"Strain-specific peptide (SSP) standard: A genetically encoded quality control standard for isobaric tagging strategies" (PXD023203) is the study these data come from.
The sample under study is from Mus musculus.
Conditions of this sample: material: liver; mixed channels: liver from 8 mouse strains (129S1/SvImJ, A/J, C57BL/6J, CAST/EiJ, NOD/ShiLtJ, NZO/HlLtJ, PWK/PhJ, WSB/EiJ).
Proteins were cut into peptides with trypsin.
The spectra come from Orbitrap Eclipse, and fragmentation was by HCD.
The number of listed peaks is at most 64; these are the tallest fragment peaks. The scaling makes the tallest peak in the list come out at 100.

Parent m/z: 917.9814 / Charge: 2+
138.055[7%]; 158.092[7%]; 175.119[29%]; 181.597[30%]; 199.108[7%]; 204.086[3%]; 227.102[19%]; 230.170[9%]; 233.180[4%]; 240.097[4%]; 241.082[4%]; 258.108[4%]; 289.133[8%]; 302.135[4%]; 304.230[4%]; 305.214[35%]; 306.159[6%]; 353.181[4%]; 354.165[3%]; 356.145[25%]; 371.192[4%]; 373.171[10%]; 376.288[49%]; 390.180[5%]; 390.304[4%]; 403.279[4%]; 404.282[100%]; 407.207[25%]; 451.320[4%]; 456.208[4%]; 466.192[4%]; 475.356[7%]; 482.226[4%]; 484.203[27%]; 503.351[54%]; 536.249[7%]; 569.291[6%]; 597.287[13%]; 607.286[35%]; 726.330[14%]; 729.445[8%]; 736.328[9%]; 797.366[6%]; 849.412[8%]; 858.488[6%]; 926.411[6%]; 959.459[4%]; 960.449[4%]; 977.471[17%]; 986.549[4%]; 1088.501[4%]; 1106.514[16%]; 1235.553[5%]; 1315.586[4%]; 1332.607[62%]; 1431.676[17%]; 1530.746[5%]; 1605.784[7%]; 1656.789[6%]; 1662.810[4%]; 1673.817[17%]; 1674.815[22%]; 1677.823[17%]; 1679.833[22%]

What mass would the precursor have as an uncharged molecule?
1833.948 Da = 2 × (m/z − 1.00728).

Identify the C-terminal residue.
R, that is, arginine.

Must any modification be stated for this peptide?
Yes, the peptide is modified: a TMTpro tag on the N-terminus.

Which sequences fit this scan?
(+304.21)-VVPEEQLEAETMR (confident, 99%)

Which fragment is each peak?
mz,ion
158.092,y(1)-NH3
175.119,y(1)
199.108,internal PE-CO
227.102,internal PE
240.097,internal EQ-H2O
258.108,internal EQ
289.133,y(2)-NH3
302.135,internal AET
305.214,whole tag
306.159,y(2)
353.181,internal EQL-H2O
356.145,internal PEE
371.192,internal EQL
376.288,a(1)
390.180,y(3)-NH3
404.282,b(1)
407.207,y(3)
475.356,a(2)
484.203,internal PEEQ
503.351,b(2)
536.249,y(4)
597.287,internal PEEQL
607.286,y(5)
726.330,internal PEEQLE
729.445,b(4)
736.328,y(6)
849.412,y(7)
858.488,b(5)
959.459,y(8)-H2O
960.449,y(8)-NH3
977.471,y(8)
986.549,b(6)
1088.501,y(9)-H2O
1106.514,y(9)
1235.553,y(10)
1315.586,y(11)-NH3
1332.607,y(11)
1431.676,y(12)

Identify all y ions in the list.
y1, y2, y3, y4, y5, y6, y7, y8, y9, y10, y11 and y12.

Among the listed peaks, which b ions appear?
b1, b2, b4, b5 and b6.

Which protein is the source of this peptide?
Enoyl-CoA hydratase domain-containing protein 3, mitochondrial (Echdc3, Q9D7J9), residues 223 to 235.